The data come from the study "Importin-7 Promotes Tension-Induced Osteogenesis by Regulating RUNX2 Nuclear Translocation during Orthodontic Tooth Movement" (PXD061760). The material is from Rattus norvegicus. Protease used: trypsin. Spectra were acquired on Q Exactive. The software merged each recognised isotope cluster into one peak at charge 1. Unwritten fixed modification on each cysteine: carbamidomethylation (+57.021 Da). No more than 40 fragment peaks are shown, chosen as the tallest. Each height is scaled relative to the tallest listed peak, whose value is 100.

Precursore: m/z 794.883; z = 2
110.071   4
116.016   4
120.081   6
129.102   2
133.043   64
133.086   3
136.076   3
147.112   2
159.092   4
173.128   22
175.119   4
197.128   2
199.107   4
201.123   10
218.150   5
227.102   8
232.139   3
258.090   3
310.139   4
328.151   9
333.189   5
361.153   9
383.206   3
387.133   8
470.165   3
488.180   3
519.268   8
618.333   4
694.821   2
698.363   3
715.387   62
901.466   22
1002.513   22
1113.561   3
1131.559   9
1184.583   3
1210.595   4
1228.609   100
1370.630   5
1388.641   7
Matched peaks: 175.119 = y1; 232.139 = y2; 333.189 = y3; 519.268 = y4; 618.333 = y5; 715.387 = y6; 901.466 = y7; 1002.513 = y8; 1131.559 = y9; 1228.609 = y10; 1388.641 = y11; 694.821 = y11++; 201.123 = b2; 361.153 = b3; 698.363 = y6-NH3; 1113.561 = y9-H2O; 1210.595 = y10-H2O; 1370.630 = y11-H2O; 173.128 = a2; 197.128 = int PV; 199.107 = int PE-CO; 227.102 = int PE; 258.090 = int CP; 310.139 = int PET-H2O; 328.151 = int PET; 383.206 = int WPV; 387.133 = int CPE; 488.180 = int CPET; 133.043 = immonium C(cam); 159.092 = immonium W
ID: SLCPETWPVWTGR 0.99
Matched intensity: 92%
Bonds covered: 11 of 12
Observed mass: 1587.751 Da
Order taken from the database: S1-L2